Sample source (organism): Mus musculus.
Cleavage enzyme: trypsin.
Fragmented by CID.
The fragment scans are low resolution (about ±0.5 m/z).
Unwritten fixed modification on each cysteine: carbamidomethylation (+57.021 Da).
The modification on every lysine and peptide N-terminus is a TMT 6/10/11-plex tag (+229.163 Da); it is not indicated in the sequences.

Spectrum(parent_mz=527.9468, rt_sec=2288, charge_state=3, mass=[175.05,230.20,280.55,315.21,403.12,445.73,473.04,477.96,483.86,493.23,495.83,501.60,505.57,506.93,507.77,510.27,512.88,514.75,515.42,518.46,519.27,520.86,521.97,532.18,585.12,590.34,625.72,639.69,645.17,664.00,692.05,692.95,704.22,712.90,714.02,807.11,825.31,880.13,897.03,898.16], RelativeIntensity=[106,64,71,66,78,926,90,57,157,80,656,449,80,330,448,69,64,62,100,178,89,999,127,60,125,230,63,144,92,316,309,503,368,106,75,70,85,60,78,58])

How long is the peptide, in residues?
Residue count: 10.

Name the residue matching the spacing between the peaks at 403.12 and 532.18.
A difference of 129.06 is observed; it matches glutamate (E), residue mass 129.04.

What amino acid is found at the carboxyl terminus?
Arginine (R)

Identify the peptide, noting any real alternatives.
RYLIDCEVER (prob. 0.99)

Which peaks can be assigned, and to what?
| m/z | ion |
|---|---|
| 175.05 | y1 |
| 403.12 | y3 |
| 445.73 | b5++ |
| 532.18 | y4 |
| 590.34 | b7++ |
| 639.69 | b8++ |
| 704.22 | b9++ |